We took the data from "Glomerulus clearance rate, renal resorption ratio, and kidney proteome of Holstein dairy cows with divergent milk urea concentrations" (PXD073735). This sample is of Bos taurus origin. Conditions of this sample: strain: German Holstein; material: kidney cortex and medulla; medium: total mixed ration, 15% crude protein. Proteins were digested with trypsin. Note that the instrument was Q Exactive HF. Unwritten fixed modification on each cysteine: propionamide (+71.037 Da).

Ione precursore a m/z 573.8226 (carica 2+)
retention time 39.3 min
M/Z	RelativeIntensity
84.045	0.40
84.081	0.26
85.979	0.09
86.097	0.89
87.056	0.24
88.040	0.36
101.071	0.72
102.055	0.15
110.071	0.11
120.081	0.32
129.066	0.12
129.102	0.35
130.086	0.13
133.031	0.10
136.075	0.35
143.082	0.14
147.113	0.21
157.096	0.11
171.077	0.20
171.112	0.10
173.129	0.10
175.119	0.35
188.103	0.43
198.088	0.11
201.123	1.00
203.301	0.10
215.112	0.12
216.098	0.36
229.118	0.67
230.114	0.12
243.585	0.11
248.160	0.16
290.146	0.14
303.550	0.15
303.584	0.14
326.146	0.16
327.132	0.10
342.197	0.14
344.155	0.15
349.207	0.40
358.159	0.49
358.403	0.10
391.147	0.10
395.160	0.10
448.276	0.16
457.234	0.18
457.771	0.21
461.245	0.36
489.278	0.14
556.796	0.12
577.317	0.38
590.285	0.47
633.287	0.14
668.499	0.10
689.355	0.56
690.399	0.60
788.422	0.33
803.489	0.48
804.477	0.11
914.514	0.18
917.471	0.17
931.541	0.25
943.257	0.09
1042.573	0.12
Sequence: NTQLLEVTTK
Reliability: 0.99
Other candidates: none close
Modifications: none | Precursor mass error: +1.3 ppm | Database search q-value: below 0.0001 | Species: Bos taurus | Observed mass: 1145.631 Da
Peaks accounted for:
- E-H2O immonium, 84.045
- K-NH3 immonium, 84.081
- L/I immonium, 86.097
- a1, 87.056
- Q immonium, 101.071
- E immonium, 102.055
- y1-H2O, 129.102
- y1-NH3, 130.086
- y1, 147.113
- a2, 188.103
- b2-H2O, 198.088
- b2, 216.098
- y2, 248.160
- b3-H2O, 326.146
- b3-NH3, 327.132
- b3, 344.155
- y3, 349.207
- y4, 448.276
- b4, 457.234
- y5, 577.317
- y6, 690.399
- y7, 803.489
- y8-NH3, 914.514
- y8, 931.541
Looks chimeric with: DLEVVEGSAAR, 2+, precursor 573.29. Ions: y1 175.119, b2 229.118, b3 358.159, y5 461.245, y6 590.285, y7 689.355, y8 788.422, y9 917.471